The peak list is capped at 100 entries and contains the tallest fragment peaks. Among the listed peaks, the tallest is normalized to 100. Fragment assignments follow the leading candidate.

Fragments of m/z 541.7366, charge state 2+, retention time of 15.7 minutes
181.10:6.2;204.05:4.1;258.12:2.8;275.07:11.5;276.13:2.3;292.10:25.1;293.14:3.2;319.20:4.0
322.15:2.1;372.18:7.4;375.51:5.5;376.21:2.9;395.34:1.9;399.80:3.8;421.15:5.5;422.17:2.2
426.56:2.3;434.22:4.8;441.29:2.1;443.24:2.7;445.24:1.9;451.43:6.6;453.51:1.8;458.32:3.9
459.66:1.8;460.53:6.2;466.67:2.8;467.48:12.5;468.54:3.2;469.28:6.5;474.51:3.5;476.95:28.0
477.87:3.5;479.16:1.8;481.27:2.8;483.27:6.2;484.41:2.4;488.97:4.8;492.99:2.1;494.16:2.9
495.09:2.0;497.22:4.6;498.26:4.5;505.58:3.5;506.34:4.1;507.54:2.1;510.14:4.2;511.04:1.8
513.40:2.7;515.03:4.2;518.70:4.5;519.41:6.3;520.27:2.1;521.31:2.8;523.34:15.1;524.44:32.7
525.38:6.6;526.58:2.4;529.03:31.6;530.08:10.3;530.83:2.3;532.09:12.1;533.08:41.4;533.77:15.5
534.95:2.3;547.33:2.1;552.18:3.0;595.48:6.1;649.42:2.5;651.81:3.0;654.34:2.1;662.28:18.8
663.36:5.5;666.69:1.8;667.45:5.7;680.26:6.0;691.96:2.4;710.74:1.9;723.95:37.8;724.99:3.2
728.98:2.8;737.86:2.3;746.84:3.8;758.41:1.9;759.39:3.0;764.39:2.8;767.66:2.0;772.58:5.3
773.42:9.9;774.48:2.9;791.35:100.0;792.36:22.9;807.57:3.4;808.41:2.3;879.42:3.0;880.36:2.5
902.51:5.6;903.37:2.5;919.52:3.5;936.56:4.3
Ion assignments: y2+ = 204.05; y3+ = 319.20; y4+ = 434.22; y5+ = 547.33; y6+ = 662.28; y7+ = 791.35; b2+ = 292.10; b3+ = 421.15; b6+ = 764.39; b7+ = 879.42; y7-H2O+ = 773.42; b2-NH3+ = 275.07; p-H2O++ = 533.08; b3+ M+1 = 422.17; y6+ M+1 = 663.36; y7-H2O+ M+1 = 774.48; y7+ M+1 = 792.36
Likeliest peptide: YQEDLDDGK (confident, 99%)
Calculated monoisotopic mass: 1081.4564 Da; Matched intensity: 37%; Cleavages seen: 6 of 8; From protein: Stress response protein YsnF (ysnF, P94560); Residues: 98-106; Taxon: Bacillus subtilis

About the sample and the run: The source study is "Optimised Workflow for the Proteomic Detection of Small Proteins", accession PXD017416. Origin (species): Bacillus subtilis subsp. subtilis str. 168. It compares small protein enrichment on small-pore solid phase material, alternative proteases to trypsin (Lys-C, Arg-C, chymotrypsin) and a proteogenomic search database, and applies the protocol to cells grown under 14 conditions. Experimental condition: strain: 168 trp+; material: cells (intracellular proteins); extract: Lys-C digest; method: LTQ Orbitrap Elite, CID. Proteins were cut into peptides with trypsin. Note that fragmentation was by CID. MS2 resolution: low (0.5 m/z tolerance).